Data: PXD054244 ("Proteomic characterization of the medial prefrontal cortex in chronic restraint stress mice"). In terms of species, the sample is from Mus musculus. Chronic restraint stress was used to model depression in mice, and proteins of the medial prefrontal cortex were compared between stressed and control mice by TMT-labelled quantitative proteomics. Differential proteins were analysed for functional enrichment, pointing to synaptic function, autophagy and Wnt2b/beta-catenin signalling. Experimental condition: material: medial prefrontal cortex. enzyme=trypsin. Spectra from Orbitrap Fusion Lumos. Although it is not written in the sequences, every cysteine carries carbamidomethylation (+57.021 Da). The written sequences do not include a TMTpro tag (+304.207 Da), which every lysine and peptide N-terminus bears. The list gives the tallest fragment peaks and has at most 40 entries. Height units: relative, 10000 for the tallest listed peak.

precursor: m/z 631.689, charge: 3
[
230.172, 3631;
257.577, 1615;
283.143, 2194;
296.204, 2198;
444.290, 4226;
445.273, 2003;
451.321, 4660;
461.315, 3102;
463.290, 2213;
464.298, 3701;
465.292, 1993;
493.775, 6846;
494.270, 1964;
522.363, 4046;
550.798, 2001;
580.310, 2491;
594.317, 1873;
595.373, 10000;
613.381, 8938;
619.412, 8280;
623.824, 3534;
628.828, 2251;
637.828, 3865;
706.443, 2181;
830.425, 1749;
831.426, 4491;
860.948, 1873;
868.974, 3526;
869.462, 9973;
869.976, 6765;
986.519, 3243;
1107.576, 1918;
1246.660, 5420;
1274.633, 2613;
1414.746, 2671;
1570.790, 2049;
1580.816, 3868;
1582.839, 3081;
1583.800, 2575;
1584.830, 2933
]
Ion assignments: 283.143 -> internal-PGQ | 451.321 -> y1+ | 461.315 -> b1+ | 493.775 -> b6++ | 522.363 -> y2+ | 550.798 -> b7++ | 594.317 -> b8++ | 619.412 -> y3+ | 628.828 -> b9-H2O++ | 637.828 -> b9++ | 706.443 -> y4+ | 986.519 -> b6+ | 1274.633 -> b9+ | 1414.746 -> y11-H2O+
Shortlist: {"RPGQQDNSSPAK": "very strong"}
Theoretical neutral mass: 1892.0361 Da | Matched intensity: 34% | Bond coverage: 7 of 11 | Source protein: Serine/threonine-protein kinase WNK2 (Wnk2, Q3UH66) | Residues: 1677-1688 | Observed mass: 1892.045 Da